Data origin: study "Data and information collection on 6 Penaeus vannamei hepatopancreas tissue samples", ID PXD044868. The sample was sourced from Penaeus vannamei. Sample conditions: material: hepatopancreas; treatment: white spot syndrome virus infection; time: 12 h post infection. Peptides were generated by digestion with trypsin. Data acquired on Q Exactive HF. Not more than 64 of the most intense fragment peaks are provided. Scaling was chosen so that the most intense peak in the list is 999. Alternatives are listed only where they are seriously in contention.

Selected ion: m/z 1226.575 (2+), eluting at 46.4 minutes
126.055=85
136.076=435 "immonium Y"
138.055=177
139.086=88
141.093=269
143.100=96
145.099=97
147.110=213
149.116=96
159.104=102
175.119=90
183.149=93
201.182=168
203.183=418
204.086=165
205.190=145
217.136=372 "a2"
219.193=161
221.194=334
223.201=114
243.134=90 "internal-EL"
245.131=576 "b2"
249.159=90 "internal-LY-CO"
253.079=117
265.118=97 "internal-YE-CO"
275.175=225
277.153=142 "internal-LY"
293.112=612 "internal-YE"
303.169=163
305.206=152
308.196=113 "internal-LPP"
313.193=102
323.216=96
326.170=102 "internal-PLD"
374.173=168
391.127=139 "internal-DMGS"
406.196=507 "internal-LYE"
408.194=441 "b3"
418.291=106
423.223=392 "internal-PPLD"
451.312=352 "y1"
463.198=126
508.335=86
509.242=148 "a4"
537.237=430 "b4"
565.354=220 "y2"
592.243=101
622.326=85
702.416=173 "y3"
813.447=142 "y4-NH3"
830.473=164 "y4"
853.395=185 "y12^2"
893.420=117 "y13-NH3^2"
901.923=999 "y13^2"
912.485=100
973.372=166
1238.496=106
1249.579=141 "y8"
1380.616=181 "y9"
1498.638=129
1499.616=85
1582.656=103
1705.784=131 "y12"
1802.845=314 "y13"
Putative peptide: MLYELPPLDMGSC[+57.0215]DQHNK[+304.2054] (prob. 99%)
PTMs: carbamidomethylation on C13 and an iTRAQ 8-plex tag on K18 | Calculated monoisotopic mass: 2451.1539 Da | Explained intensity: 60% | Residues whose order the peaks leave open: M1-L2, P7-D9, G11-D14